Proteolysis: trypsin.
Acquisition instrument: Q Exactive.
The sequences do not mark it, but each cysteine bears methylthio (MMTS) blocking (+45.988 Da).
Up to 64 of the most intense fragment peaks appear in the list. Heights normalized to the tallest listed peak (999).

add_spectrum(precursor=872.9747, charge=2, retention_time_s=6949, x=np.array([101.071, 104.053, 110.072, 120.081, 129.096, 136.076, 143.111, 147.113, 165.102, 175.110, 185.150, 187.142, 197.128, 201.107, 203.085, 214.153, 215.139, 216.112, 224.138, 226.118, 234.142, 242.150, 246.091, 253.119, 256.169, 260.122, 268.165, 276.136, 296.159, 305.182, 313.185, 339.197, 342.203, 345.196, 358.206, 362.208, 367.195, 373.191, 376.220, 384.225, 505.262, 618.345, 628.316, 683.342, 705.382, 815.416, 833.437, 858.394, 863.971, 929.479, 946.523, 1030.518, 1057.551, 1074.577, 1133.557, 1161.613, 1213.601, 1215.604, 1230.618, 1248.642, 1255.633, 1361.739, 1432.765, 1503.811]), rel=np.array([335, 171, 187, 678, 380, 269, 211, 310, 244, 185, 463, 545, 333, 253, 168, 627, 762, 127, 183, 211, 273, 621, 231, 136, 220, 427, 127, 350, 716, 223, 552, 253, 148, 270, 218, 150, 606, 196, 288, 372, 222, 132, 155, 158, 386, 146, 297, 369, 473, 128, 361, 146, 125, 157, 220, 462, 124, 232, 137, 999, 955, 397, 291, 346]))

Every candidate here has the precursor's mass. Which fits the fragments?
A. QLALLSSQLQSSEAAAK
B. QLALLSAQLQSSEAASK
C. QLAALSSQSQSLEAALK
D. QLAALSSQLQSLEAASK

Candidate D. b and y ions matched in the spectrum: 5 for A, 9 for B, 11 for C and 18 for D.

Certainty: 0.99
Fragment annotation: a_1 = 101.071, y_1 = 147.113, a_2 = 214.153, b_2-H2O = 224.138, y_2 = 234.142, b_2 = 242.150, b_3-NH3 = 296.159, y_3 = 305.182, b_3 = 313.185, y_4-H2O = 358.206, b_4-NH3 = 367.195, y_4 = 376.220, b_4 = 384.225, y_5 = 505.262, y_6 = 618.345, y_7 = 705.382, y_8 = 833.437, precursor-H2O²⁺ = 863.971, y_9 = 946.523, y_10-NH3 = 1057.551, y_10 = 1074.577, y_11 = 1161.613, y_12 = 1248.642, y_13 = 1361.739, y_14 = 1432.765, y_15 = 1503.811